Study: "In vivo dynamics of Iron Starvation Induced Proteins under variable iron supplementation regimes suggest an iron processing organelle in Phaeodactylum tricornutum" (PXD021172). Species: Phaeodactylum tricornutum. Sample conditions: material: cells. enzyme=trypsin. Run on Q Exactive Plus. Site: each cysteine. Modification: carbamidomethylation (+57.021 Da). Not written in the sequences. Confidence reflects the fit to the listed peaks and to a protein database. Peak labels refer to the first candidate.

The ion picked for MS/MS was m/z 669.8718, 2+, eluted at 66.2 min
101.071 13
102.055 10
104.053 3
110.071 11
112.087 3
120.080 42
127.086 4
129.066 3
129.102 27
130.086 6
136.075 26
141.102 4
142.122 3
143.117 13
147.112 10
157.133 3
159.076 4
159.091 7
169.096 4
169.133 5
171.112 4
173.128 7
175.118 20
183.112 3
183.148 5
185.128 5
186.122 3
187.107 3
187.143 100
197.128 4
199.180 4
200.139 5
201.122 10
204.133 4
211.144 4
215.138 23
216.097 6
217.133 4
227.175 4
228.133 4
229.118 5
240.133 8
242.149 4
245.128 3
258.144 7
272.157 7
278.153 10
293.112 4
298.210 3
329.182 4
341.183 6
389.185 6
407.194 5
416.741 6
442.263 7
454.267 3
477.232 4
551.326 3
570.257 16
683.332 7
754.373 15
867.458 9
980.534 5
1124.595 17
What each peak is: 147.112 is y1 | 278.153 is y2 | 407.194 is y3 | 570.257 is y4 | 683.332 is y5 | 754.373 is y6 | 867.458 is y7 | 980.534 is y8 | 1124.595 is y10 | 215.138 is b2 | 272.157 is b3 | 129.102 is y1-H2O | 130.086 is y1-NH3 | 389.185 is y3-H2O | 197.128 is b2-H2O | 341.183 is b4-H2O | 454.267 is b5-H2O | 187.143 is a2 | 143.117 is int. LG-CO | 157.133 is int. IA-CO | 171.112 is int. LG | 173.128 is int. SL-CO | 183.112 is int. SL-H2O | 185.128 is int. IA | 199.180 is int. LI-CO | 201.122 is int. SL | 227.175 is int. LI | 240.133 is int. LGS-H2O | 258.144 is int. LGS | 293.112 is int. YE | 298.210 is int. LIA | 477.232 is int. AIYE | 102.055 is immonium E | 104.053 is immonium M | 136.075 is immonium Y
Match: TLGSLIAIYEMK - almost certain, 99%
PTMs: none; Calculated monoisotopic mass: 1337.7265 Da; Share of listed intensity explained: 67%; Bond coverage: 10 of 11; Protein: Glucose-6-phosphate isomerase (GPI, A5XB29); Position in protein: 487-498; Observed mass: 1337.729 Da; Order not fixed by the main ion series: T1-L2